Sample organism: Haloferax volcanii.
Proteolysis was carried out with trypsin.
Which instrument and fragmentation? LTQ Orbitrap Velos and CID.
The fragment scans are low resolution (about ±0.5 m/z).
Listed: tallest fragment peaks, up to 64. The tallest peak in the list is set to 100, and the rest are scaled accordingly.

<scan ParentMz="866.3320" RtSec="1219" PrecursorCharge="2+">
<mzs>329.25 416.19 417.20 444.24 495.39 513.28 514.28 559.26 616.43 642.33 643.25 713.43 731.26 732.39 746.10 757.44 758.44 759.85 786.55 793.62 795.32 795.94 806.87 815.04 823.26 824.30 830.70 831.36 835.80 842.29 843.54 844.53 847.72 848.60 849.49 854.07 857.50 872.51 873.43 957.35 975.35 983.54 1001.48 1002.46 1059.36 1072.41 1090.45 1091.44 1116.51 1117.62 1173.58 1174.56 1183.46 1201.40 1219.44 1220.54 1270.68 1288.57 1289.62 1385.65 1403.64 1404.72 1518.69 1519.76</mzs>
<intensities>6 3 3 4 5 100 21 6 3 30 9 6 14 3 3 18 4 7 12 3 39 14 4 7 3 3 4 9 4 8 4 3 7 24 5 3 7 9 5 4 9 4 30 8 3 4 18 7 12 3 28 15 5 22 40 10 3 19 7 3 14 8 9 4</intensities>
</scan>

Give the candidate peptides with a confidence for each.
1. AAADDDGDEDDEPSGPR | 99%

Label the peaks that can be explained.
b5 444.24, y5-H2O 495.39, y5 513.28, y5 iso1 514.28, b6 559.26, b7 616.43, y6 642.33, y6 iso1 643.25, b8-H2O 713.43, b8 731.26, b8 iso1 732.39, y7 757.44, y7 iso1 758.44, y14²⁺ 759.85, y15-H2O²⁺ 786.55, y15²⁺ 795.32, b9-H2O 842.29, precursor-H2O²⁺ 857.50, y8 872.51, y8 iso1 873.43, b10-H2O 957.35, b10 975.35, y9-H2O 983.54, y9 1001.48, y9 iso1 1002.46, b11-H2O 1072.41, b11 1090.45, b11 iso1 1091.44, y10 1116.51, y10 iso1 1117.62, y11 1173.58, y11 iso1 1174.56, b12-H2O 1201.40, b12 1219.44, b12 iso1 1220.54, y12-H2O 1270.68, y12 1288.57, y12 iso1 1289.62, y13 or b14 1403.64, y14 1518.69, y14 iso1 1519.76

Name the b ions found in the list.
b5, b6, b7, b8, b10, b11 and b12.

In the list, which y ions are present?
y5, y6, y7, y8, y9, y10, y11, y12, y14 and y15.

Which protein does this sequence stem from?
2-oxo acid dehydrogenase subunit E2 (JK351_06820, A0A8T5CPC6), residues 155 to 171 (not unique: other genes encoding it, 1).